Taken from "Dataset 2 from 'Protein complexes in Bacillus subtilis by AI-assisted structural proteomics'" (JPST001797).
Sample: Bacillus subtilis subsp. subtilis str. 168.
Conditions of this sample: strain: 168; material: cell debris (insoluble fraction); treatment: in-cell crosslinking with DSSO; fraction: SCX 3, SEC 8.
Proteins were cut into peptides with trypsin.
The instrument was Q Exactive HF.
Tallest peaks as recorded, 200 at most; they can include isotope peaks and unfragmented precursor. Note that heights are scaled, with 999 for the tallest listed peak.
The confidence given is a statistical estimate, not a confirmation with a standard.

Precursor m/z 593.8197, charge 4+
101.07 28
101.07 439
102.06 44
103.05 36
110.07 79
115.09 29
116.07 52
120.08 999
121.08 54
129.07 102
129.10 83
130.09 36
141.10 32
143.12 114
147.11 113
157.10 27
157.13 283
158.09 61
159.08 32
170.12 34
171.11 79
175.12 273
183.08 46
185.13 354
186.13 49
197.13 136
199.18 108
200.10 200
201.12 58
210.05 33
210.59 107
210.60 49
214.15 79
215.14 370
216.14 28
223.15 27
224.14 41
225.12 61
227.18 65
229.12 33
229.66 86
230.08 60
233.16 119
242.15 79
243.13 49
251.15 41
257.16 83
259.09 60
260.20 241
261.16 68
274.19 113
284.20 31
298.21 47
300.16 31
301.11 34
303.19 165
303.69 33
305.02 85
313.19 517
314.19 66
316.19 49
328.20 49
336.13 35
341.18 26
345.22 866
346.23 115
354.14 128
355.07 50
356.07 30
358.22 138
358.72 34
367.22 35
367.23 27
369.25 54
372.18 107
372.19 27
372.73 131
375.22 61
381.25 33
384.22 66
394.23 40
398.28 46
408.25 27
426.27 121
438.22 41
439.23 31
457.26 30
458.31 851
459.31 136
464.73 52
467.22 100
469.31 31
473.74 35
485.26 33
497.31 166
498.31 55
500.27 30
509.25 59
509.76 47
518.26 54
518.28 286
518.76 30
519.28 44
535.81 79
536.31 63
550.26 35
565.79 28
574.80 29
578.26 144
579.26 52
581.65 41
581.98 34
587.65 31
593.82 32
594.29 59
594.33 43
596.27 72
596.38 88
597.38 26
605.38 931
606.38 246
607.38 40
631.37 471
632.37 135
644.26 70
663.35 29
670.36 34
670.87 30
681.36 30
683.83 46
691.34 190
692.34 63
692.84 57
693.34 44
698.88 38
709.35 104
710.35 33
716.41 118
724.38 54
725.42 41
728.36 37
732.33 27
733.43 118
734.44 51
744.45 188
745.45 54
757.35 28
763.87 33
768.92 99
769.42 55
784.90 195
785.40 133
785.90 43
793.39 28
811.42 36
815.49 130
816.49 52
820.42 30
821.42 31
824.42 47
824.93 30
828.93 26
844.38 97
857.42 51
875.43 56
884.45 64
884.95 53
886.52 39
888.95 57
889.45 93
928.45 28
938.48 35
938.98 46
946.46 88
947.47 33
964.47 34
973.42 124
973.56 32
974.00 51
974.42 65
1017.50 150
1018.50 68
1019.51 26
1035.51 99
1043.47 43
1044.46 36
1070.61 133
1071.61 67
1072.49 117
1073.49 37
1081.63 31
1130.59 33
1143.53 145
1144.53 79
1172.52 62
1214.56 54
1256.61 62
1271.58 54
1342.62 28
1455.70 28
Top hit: LAQLAVESIREEGGDAQFIAVR, 99%
Modified residues: none; Molecular formula: C103H170N30O34; Theoretical neutral mass: 2371.2496 Da; Explained intensity: 53%; Cleavages seen: 16 of 21; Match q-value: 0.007; Taxon: Bacillus subtilis; Order taken from the database: L1-A2, S8-R10, G14-D15
Assigned peaks: 101.07 [imm Q] | 102.06 [imm E] | 120.08 [imm F] | 121.08 [imm F M+1] | 143.12 [AV-CO internal] | 157.13 [a(2)] | 158.09 [y(1)-NH3] | 171.11 [AV internal] | 175.12 [y(1)] | 185.13 [b(2)] | 186.13 [b(2) M+1] | 200.10 [AQ internal] | 201.12 [SI internal] | 214.15 [QL-CO internal] | 229.12 [VE internal] | 229.66 [y(4)++] | 230.08 [GGD internal] | 233.16 [FI-CO internal] | 242.15 [QL internal] | 257.16 [y(2)-NH3] | 259.09 [EE internal] | 261.16 [FI internal] | 274.19 [y(2)] | 284.20 [LAV internal] | 300.16 [AVE internal] | 301.11 [GGDA internal] | 303.19 [y(5)++] | 303.69 [y(5)++ M+1] | 313.19 [b(3)] | 314.19 [b(3) M+1] | 328.20 [y(3)-NH3] | 345.22 [y(3)] | 346.23 [y(3) M+1] | 367.22 [y(6)++] | 384.22 [AQLA internal] | 394.23 [y(7)-NH3++] | 398.28 [a(4)] | 426.27 [b(4)] | 458.31 [y(4)] | 459.31 [y(4) M+1] | 469.31 [a(5)] | 497.31 [b(5)] | 498.31 [b(5) M+1] | 593.82 [precursor++++] | 596.38 [b(6)] | 597.38 [b(6) M+1] | 605.38 [y(5)] | 606.38 [y(5) M+1] | 607.38 [y(5) M+2] | 670.36 [b(12)++] | 670.87 [b(12)++ M+1] | 698.88 [b(13)++] | 716.41 [y(6)-NH3] | 725.42 [b(7)] | 733.43 [y(6)] | 734.44 [y(6) M+1] | 784.90 [b(15)++] | 785.40 [b(15)++ M+1] | 785.90 [b(15)++ M+2] | 811.42 [b(16)-H2O++] | 820.42 [b(16)++] | 824.42 [y(15)++] | 824.93 [y(15)++ M+1] | 884.45 [b(17)++] | 884.95 [b(17)++ M+1] | 888.95 [y(16)++] | 889.45 [y(16)++ M+1] | 938.48 [y(17)++] | 938.98 [y(17)++ M+1] | 974.00 [y(18)++] | 1081.63 [b(10)]